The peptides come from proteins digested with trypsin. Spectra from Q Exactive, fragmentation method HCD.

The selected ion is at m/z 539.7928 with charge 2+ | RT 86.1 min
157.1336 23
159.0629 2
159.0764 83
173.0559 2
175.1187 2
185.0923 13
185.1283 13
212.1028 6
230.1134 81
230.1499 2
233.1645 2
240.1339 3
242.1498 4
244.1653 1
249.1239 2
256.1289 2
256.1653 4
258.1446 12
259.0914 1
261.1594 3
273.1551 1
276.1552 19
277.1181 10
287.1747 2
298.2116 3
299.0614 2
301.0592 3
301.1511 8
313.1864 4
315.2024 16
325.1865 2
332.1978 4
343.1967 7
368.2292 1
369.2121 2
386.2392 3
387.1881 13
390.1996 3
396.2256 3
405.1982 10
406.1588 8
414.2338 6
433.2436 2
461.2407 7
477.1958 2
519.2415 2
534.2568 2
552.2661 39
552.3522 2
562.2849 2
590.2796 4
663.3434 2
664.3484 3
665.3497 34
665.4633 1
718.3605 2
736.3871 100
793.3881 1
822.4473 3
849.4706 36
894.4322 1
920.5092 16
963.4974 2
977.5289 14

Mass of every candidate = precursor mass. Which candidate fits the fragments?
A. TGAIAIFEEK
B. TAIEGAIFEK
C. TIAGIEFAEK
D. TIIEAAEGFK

Answer: A, TGAIAIFEEK.

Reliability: 99%
Peak identities: y2 = 276.1552; y3 = 405.1982; y4 = 552.2661; y5 = 665.3497; y6 = 736.3871; y7 = 849.4706; y8 = 920.5092; y9 = 977.5289; b2 = 159.0764; b3 = 230.1134; b4 = 343.1967; b5 = 414.2338; y2-H2O = 258.1446; y3-H2O = 387.1881; y4-H2O = 534.2568; b3-H2O = 212.1028; b4-H2O = 325.1865; b5-H2O = 396.2256; a4 = 315.2024; a5 = 386.2392; int. AI-CO = 157.1336; int. AI = 185.1283; int. IF-CO = 233.1645; int. GAI = 242.1498; int. FE-CO = 249.1239; int. AIA = 256.1653; int. EE = 259.0914; int. IF = 261.1594; int. FE = 277.1181; int. IAI = 298.2116; int. GAIA = 313.1864; int. AIF = 332.1978; int. IFE = 390.1996; int. FEE = 406.1588; int. AIFE = 461.2407; int. IFEE = 519.2415